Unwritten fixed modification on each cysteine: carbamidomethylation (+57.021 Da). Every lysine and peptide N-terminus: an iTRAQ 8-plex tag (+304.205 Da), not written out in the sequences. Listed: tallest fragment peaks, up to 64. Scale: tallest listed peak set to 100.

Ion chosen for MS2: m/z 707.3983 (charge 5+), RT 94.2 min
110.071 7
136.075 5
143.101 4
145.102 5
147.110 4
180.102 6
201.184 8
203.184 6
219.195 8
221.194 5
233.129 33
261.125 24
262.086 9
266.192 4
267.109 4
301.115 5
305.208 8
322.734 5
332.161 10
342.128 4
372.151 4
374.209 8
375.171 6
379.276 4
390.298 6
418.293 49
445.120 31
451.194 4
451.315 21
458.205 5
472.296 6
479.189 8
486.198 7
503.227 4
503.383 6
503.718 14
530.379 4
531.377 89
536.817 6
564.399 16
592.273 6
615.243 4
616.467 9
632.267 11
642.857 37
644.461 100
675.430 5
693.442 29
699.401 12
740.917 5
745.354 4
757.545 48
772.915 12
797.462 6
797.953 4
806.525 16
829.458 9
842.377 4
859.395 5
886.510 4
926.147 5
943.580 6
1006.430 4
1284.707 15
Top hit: ILLLPYAGNELNM(+15.99)IIM(+15.99)LPDEHIELK - 99%
Molecular formula: C147[13C]14H266N36[15N]2O45S2
Cleavages seen: 14 of 24
Order not shown by the fragments: P5-I14, P18-D19
Marked peaks: 110.071 = imm. H, 136.075 = imm. Y, 233.129 = internal-PY-CO, 261.125 = internal-PY, 262.086 = internal-NM(+15.99), 267.109 = internal-EH, 301.115 = internal-GNE, 305.208 = intact tag, 332.161 = internal-PYA, 342.128 = internal-PDE, 372.151 = internal-AGNE, 374.209 = internal-LPY, 375.171 = internal-LNM(+15.99), 390.298 = a1, 418.293 = b1, 451.315 = y1, 472.296 = y5++, 479.189 = internal-PDEH, 503.227 = internal-PYAGN, 503.383 = a2, 531.377 = b2, 536.817 = y6++, 564.399 = y2, 592.273 = internal-PDEHI, 616.467 = a3, 632.267 = internal-PYAGNE, 642.857 = y8++, 644.461 = b3, 675.430 = y3-H2O, 693.442 = y3, 699.401 = y9++, 740.917 = y10-CH4SO++, 757.545 = b4, 772.915 = y10++, 797.462 = y11-CH4SO++, 797.953 = y11-CH4SO++ iso1, 806.525 = y4, 829.458 = y11++, 926.147 = y21+++, 943.580 = y5, 1284.707 = y8

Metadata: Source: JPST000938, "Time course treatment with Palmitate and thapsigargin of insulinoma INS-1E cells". The sample was sourced from Rattus rattus. Proteins digested, iTRAQ 8-plex labelled, pooled, fractionated by liquid chromatography (fractions each run separately), analysed by LC-MS/MS on LTQ Orbitrap Velos. Sample conditions: material: INS-1E insulinoma cells; strain: INS-1E. Peptides were produced with trypsin as the protease. Spectra were acquired by HCD fragmentation; the instrument was LTQ Orbitrap Velos.